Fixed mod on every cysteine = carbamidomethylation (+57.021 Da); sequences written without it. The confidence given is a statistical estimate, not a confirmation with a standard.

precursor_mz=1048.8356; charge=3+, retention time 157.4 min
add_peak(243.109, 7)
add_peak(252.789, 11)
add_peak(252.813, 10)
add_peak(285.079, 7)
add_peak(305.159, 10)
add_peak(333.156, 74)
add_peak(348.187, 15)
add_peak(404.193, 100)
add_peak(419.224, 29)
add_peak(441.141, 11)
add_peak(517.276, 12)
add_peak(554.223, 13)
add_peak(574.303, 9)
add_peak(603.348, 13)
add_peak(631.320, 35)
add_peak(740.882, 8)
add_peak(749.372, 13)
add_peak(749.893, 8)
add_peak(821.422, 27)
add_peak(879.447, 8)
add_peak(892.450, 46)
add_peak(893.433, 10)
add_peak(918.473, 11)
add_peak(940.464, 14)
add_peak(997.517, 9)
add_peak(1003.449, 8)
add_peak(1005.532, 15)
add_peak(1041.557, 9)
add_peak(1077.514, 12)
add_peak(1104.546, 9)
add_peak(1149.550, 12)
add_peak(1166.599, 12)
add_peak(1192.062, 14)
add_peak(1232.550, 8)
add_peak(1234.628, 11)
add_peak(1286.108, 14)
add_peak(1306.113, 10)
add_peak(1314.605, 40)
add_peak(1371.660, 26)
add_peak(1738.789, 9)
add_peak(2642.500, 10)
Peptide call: [Carbamyl]-AAFALGGMGSGFADDKEELTQLASMALANSK, probability 40%; else something unlisted, probability 60%
Explained peaks: 404.193 [b4]; 333.156 [b3]; 892.450 [y9]; 1314.605 [y26++]; 631.320 [b7]; 419.224 [y4]; 821.422 [y8]; 1005.532 [y10]; 348.187 [y3]; 1192.062 [y23++]; 1286.108 [y25++]; 603.348 [y6]; 517.276 [b5]; 1234.628 [y12]; 305.159 [a3]; 1306.113 [y26-NH3++]; 574.303 [b6]

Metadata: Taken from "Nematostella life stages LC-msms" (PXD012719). The sample comes from Nematostella vectensis. Protein digestion was performed with trypsin. Instrument = Q Exactive; fragmentation = HCD.